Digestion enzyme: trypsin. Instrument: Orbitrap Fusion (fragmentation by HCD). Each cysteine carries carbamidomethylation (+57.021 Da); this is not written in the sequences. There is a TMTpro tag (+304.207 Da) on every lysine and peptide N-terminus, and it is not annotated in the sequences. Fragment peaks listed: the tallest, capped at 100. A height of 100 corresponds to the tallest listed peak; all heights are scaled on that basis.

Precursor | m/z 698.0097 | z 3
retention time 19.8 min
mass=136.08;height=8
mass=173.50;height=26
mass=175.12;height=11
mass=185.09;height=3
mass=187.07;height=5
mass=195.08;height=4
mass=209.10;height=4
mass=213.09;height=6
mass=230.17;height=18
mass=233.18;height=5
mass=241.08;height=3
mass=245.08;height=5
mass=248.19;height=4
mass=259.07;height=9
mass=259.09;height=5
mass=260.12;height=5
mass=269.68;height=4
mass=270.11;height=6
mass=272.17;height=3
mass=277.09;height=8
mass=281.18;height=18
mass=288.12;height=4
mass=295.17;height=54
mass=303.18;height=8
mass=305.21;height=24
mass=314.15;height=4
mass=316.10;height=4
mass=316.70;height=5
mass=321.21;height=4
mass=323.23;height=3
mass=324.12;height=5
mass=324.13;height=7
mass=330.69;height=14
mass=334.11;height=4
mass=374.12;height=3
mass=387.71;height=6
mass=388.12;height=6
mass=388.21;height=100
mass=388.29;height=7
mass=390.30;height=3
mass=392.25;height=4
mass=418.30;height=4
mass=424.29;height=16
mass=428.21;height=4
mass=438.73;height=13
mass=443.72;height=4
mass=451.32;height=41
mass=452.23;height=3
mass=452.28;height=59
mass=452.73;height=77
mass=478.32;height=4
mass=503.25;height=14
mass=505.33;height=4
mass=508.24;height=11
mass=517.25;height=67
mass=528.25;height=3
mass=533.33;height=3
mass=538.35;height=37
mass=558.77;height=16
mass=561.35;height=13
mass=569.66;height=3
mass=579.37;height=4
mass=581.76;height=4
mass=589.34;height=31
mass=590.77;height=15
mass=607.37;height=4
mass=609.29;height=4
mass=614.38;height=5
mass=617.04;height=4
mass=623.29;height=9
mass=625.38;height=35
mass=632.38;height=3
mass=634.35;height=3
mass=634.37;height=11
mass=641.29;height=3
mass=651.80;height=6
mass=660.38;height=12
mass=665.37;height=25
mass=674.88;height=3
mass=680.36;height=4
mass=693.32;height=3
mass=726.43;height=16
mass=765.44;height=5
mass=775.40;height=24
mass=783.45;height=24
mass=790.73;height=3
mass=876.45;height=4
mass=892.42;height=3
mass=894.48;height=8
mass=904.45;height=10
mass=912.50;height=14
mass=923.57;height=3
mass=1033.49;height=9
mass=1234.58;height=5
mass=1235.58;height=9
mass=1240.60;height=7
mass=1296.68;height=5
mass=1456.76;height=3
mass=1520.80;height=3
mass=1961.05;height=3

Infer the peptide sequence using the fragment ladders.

The precursor at m/z 698.0097 with charge 3+ has a neutral mass of 2091.007 Da.

Start at 19.018 (water plus a proton) and follow the y series from the C-terminus:
y1 451.32: +432.30 = K(+304.21)
y2 538.35: +87.03 = S
y3 625.38: +87.03 = S
y4 726.43: +101.05 = T
y5 783.45: +57.02 = G
y6 912.50: +129.05 = E
Whole peptide (MH+) minus the last y ion: 1179.51 = a stretch that the mass alone does not identify

For the b series, read from the N-terminus and start from a proton (1.007):
b1 452.28: +451.27 = F with the terminal +304.21
b2 589.34: +137.06 = H
b3 660.38: +71.04 = A
b4 775.40: +115.02 = D
b5 904.45: +129.05 = E
b6 1033.49: +129.04 = E

Given the precursor mass, the b ion at 1033.49 and the y ion at 912.50 break bonds that are 147.03 apart: M(+15.99)

Matched peptide: FHADEEM[Oxidation]EGTSSK. Calculated mass: 2091.008 Da.

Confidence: 0.99
Peak identities:
  187.07 int. AD
  209.10 int. HA
  241.08 int. EE-H2O
  245.08 int. DE
  259.07 int. EM[Oxidation]-H2O
  259.09 int. EE
  269.68 y2++
  270.11 int. EGT-H2O
  277.09 int. EM[Oxidation]
  288.12 int. EGT
  295.17 b2++
  305.21 whole tag
  316.10 int. M[Oxidation]EG-H2O
  324.13 int. HAD
  330.69 b3++
  334.11 int. M[Oxidation]EG
  374.12 int. DEE
  388.21 b4++
  424.29 a1
  443.72 b5-H2O++
  451.32 y1
  452.28 b1
  452.73 b5++
  508.24 b6-H2O++
  517.25 b6++
  538.35 y2
  561.35 a2
  581.76 b7-H2O++
  589.34 b2
  590.77 b7++
  607.37 y3-H2O
  625.38 y3
  632.38 a3
  660.38 b3
  726.43 y4
  765.44 y5-H2O
  775.40 b4
  783.45 y5
  876.45 a5
  894.48 y6-H2O
  904.45 b5
  912.50 y6
  1033.49 b6